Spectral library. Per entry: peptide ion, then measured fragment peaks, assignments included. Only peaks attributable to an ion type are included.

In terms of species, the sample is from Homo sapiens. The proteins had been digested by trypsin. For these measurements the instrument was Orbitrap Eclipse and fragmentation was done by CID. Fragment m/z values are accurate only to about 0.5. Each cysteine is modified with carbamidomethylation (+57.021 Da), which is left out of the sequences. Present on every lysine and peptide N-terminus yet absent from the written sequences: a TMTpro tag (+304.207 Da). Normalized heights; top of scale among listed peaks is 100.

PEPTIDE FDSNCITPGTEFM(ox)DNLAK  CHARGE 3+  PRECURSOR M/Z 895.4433
451.33	18	y1+
522.39	30	y2+
523.37	8	y2+ iso1
579.86	5	y7++
635.55	4	y3+
749.59	4	y4+
763.08	19	y11-H2O++
768.38	4	b4+
772.21	100	y11++
822.34	9	y12++
837.45	4	b12++
864.53	5	y5+
928.54	4	b5+
1023.46	4	b6-H2O+
1041.52	15	b6+
1117.79	13	b17++
1124.61	4	b7-H2O+
1141.64	4	y7-NH3+
1142.57	66	b7+
1143.56	50	b7+ iso1
1158.73	4	y7+
1526.78	3	b11+
1527.78	4	b11+ iso1
1542.84	5	y11+
ID confidence: 99%

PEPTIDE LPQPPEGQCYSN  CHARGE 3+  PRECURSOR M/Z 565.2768
203.14	3	y2-NH3+
220.14	9	y2+
322.27	11	b3++
383.20	4	y3+
418.34	24	b1+
515.41	2	b2+
517.31	23	y9-H2O++
526.26	24	y4-NH3+ or y9++
543.19	4	y4+
576.39	3	b8++
643.46	100	b3+
644.45	3	b3+ iso1
656.42	14	b9++
671.28	2	y5+
728.34	2	y6+
737.94	8	b10++
772.50	9	b11-H2O++
781.51	14	b11++
954.40	5	y8+
966.52	2	b6+
1051.46	8	y9+
ID confidence: 99%

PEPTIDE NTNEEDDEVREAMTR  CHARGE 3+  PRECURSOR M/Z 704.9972
419.22	13	b1+
432.00	63	y7++
478.41	24	y4+
487.49	10	y8-H2O++
496.49	69	y8++
520.30	9	b2+
554.07	100	y9++
607.30	13	y5+
611.70	57	y10++
634.48	8	b3+
667.06	12	b9-H2O++ or y11-H2O++
675.87	29	y11++ or b9++
754.30	17	b10++
763.29	15	y6+ or b4+
818.78	16	b11++
854.37	16	b12++
892.44	29	b5+
893.47	14	b5+ iso1
919.91	25	b13++
991.60	13	y8+
1007.51	37	b6+
1008.51	30	b6+ iso1
1106.55	10	y9+
1122.50	21	b7+
1251.56	13	b8+
ID confidence: 99%